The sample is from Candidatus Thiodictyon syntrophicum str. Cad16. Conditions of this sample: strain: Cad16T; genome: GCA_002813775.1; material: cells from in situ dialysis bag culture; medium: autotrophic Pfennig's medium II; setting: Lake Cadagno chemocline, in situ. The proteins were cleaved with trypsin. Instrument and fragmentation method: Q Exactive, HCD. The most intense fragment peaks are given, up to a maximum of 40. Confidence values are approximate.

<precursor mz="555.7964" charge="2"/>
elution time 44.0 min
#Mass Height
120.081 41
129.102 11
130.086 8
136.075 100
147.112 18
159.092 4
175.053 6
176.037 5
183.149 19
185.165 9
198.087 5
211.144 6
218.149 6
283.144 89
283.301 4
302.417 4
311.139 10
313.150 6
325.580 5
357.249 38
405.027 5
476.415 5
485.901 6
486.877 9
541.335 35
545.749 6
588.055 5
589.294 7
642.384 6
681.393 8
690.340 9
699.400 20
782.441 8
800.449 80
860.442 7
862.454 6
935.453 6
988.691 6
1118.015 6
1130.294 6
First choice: YFTGTPSPLK (high, 99%)
Mods: none
Formula: C53H79N11O15
Error: +2.3 ppm
Cleavages seen: 6 of 9
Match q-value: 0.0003
Protein match: Isocitrate dehydrogenase [NADP] (THSYN_03915, A0A2K8U3R7)
Explained peaks: immonium Y (136.075), a2+ (283.144), y8+ (800.449), immonium F (120.081), y3+ (357.249), y5+ (541.335), y7+ (699.400), internal PL-CO (183.149), y1+ (147.112), y1-H2O+ (129.102), b2+ (311.139), y1-NH3+ (130.086), y7-H2O+ (681.393), y8-H2O+ (782.441), y6+ (642.384), internal PL (211.144)